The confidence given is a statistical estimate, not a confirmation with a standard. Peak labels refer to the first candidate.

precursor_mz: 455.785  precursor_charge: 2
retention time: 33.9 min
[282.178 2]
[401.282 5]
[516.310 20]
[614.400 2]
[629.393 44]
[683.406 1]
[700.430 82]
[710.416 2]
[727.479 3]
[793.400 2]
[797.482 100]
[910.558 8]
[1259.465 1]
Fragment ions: 401.282 is y3 +LLR, 516.310 is y4 +D, 629.393 is y5 +L, 700.430 is y6 +A, 797.482 is y7 +P, 282.178 is b3 +LPA, 683.406 is y6-NH3
Candidate: LPALDLLR
Probability: 99%
Modified residues: none
Molecular formula: C42H75N11O11
Bonds covered: 5 of 7
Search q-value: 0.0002
Protein: Phospholipase A-2-activating protein (PDIGIT_LOCUS3221, A0A9W4XFV3)
Location: 580-587
Species: Periconia digitata
Measured neutral mass: 909.555 Da

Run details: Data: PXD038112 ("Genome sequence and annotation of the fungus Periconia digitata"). The specimen is from Periconia digitata. Experimental condition: strain: Y3 (CNCM I-4278); material: mycelium. Digestion of the proteins employed trypsin. Data were collected on timsTOF Pro.